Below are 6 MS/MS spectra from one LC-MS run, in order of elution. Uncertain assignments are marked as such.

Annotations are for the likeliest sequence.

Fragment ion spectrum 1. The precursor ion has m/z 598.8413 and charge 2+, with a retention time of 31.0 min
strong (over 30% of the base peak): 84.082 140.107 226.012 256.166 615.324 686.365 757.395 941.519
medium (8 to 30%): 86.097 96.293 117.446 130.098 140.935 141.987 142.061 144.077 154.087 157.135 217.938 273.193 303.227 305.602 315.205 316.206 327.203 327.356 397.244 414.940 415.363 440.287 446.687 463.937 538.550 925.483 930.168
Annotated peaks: {"615.324": "y7", "686.365": "y8", "757.395": "y9", "941.519": "y10", "256.166": "b2", "440.287": "b3", "327.203": "K(prop)AA internal"}
Suggested sequence: AK(prop)K(prop)AAPGAAGSR
Assignment confidence: 0.40

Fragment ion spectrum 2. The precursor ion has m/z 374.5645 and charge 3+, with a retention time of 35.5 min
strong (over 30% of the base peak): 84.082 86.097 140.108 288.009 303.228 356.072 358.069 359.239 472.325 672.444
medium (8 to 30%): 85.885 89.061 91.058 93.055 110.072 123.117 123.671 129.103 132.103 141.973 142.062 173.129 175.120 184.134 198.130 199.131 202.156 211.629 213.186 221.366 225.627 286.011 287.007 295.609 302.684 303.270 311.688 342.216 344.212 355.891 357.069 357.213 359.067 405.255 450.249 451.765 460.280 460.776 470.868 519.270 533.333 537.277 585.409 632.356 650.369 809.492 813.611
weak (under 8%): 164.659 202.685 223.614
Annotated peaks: {"175.120": "y1", "359.239": "y2", "472.325": "y3", "585.409": "y4", "672.444": "y5", "809.492": "y6", "405.255": "y6++", "450.249": "b3", "225.627": "b3++", "537.277": "b4", "650.369": "b5", "342.216": "y2-NH3", "460.280": "y7-H2O++", "460.776": "y7-NH3++", "519.270": "b4-H2O", "632.356": "b5-H2O", "86.097": "imm(L/I)", "110.072": "imm(H)"}
Suggested sequence: K(prop)QHSLLK(prop)R
Assignment confidence: 0.90
Theoretical neutral mass: 1120.6717 Da; Explained intensity: 38%; Protein: Small ribosomal subunit protein uS19 (RPS15, P62841); Order not shown by the fragments: K1-Q2

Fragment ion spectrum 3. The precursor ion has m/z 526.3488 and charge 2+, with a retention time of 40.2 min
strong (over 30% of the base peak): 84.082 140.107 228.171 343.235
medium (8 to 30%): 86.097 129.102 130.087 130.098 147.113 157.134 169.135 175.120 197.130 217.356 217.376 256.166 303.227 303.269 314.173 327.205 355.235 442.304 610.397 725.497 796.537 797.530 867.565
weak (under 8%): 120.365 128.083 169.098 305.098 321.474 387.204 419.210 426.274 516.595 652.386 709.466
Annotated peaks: {"147.113": "y1", "343.235": "y3", "442.304": "y4", "725.497": "y6", "796.537": "y7", "867.565": "y8", "256.166": "b2", "327.205": "b3", "610.397": "b5", "709.466": "b6", "355.235": "b6++", "129.102": "y1-H2O", "130.087": "y1-NH3", "157.134": "a1", "228.171": "a2", "169.135": "VP-CO internal", "197.130": "VP internal", "426.274": "AAK(prop)V internal", "84.082": "imm(K-NH3)"}
Suggested sequence: K(prop)AAK(prop)VVPVK
Assignment confidence: 0.75
Runners-up: (prop)-KAAK(prop)VVPVK 0.15
Protein: Nucleolin (NCL, P19338)

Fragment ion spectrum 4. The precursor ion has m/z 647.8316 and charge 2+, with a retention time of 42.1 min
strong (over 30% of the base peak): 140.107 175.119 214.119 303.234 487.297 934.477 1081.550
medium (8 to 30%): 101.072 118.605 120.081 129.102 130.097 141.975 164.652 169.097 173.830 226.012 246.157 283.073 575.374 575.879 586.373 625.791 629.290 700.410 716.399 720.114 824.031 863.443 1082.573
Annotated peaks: {"175.119": "y1", "246.157": "y2", "863.443": "y7", "934.477": "y8", "1081.550": "y9", "214.119": "b2", "120.081": "imm(F)"}
Suggested sequence: VNFAM(ox)NVGK(lac)AR
Assignment confidence: 0.65

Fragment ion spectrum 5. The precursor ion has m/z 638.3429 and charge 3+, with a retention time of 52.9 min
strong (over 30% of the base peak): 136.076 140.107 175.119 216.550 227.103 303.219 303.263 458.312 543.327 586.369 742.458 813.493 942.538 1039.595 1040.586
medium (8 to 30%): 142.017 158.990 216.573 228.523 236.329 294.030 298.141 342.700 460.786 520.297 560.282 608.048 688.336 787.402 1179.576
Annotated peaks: {"175.119": "y1", "458.312": "y3", "586.369": "y4", "742.458": "y6", "813.493": "y7", "942.538": "y8", "1039.595": "y9", "520.297": "y9++", "560.282": "b5", "688.336": "b6", "787.402": "b7", "227.103": "PE internal", "298.141": "PEA internal"}
Suggested sequence: SPFEVQVSPEAGVQK(prop)VR
Assignment confidence: 0.90
Theoretical neutral mass: 1912.0054 Da; Explained intensity: 55%; Protein: Filamin-C (FLNC, Q14315); Order not shown by the fragments: S1-V5, G12-V13, K15-V16

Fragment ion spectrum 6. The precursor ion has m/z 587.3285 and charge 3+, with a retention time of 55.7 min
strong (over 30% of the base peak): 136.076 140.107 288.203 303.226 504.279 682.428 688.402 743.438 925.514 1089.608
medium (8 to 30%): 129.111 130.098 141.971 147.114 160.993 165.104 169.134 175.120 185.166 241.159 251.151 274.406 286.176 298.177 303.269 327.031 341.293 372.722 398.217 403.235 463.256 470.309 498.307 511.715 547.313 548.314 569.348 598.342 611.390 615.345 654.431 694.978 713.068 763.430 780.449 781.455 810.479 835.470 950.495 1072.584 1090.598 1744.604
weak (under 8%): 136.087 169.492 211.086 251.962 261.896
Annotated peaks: {"175.120": "y1", "288.203": "y2", "403.235": "y3", "504.279": "y4", "688.402": "y5", "835.470": "y6", "950.495": "y7", "498.307": "b4", "611.390": "b5", "682.428": "b6", "810.479": "b7", "925.514": "b8", "463.256": "b8++", "1072.584": "b9", "185.166": "a2", "470.309": "a4", "654.431": "a6", "286.176": "K(prop)T internal"}
Suggested sequence: LVREIAQDFK(prop)TDLR
Assignment confidence: 0.90
Theoretical neutral mass: 1758.9628 Da; Explained intensity: 48%; Order not shown by the fragments: L1-E4

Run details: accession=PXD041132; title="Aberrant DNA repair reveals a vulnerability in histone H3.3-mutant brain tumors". Origin (species): Homo sapiens. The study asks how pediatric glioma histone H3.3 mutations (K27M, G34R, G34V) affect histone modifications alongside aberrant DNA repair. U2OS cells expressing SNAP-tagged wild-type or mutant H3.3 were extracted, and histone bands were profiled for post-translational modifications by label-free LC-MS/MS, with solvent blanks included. Sample details: run type: blank. Proteins were proteolysed with trypsin. Data were collected with HCD fragmentation on Q Exactive HF.